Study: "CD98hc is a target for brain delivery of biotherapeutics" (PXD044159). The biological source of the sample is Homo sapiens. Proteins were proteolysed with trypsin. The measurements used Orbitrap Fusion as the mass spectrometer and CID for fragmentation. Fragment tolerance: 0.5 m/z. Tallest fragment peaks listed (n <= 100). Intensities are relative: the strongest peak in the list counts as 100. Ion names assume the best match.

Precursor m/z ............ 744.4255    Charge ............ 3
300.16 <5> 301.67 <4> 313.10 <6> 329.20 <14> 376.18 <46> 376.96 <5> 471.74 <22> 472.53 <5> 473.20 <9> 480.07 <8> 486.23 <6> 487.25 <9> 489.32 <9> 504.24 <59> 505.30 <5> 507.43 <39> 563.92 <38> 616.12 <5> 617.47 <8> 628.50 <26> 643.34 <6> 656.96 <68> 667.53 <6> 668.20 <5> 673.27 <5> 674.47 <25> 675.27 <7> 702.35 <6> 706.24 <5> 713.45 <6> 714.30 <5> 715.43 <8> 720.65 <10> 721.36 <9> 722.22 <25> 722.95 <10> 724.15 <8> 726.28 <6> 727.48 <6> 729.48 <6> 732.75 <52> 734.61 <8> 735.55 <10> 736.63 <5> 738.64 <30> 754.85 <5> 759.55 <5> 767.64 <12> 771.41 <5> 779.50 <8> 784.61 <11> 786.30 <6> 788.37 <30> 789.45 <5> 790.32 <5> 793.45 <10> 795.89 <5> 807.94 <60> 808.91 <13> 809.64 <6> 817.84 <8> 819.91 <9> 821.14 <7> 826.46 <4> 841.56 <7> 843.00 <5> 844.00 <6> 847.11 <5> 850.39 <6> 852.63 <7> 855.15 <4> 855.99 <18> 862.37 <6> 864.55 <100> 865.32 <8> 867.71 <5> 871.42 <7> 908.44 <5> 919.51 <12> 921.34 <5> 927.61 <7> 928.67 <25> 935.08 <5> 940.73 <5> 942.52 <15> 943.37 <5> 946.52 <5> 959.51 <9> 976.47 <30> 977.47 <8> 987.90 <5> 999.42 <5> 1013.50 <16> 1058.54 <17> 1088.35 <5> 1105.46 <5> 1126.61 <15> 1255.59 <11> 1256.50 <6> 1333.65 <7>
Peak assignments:
| m/z | ion |
|---|---|
| 376.18 | y1 +K[TMT6plex] |
| 504.24 | y2 +Q |
| 617.47 | y3 +I |
| 674.47 | y4 +G |
| 788.37 | y5 +N |
| 919.51 | y6 +M |
| 976.47 | y7 +G |
| 1105.46 | y8 +E |
| 329.20 | b1 +[TMT6plex]-V |
| 871.42 | b6 |
| 942.52 | b7 +A |
| 471.74 | b7++ |
| 1013.50 | b8 +A |
| 507.43 | b8++ |
| 1126.61 | b9 +L |
| 563.92 | b9++ |
| 1255.59 | b10 +E |
| 628.50 | b10++ |
| 656.96 | b11++ +G |
| 722.22 | b12++ +M |
| 807.94 | b14++ +NG |
| 864.55 | b15++ +I |
| 928.67 | b16++ +Q |
| 486.23 | y2-H2O |
| 487.25 | y2-NH3 |
| 771.41 | y5-NH3 |
| 959.51 | y7-NH3 |
| 738.64 | p-H2O+++ |
| 505.30 | y2 isotope |
| 789.45 | y5 isotope |
| 943.37 | b7 isotope |
| 977.47 | y7 isotope |
| 1256.50 | b10 isotope |
Best hit: [TMT6plex]-VPLQGFAALEGMNGIQK[TMT6plex]
Assignment confidence: 0.99
Alternative assignments: -
Modifications: a TMT 6/10/11-plex tag on the N-terminus and a TMT 6/10/11-plex tag on K17
Backbone bonds with an ion: 12 of 16
Protein match: E3 ubiquitin-protein ligase HUWE1 (HUWE1, Q7Z6Z7)
Organism: Homo sapiens
Measured neutral mass: 2230.255 Da
Order not shown by the fragments: P2-F6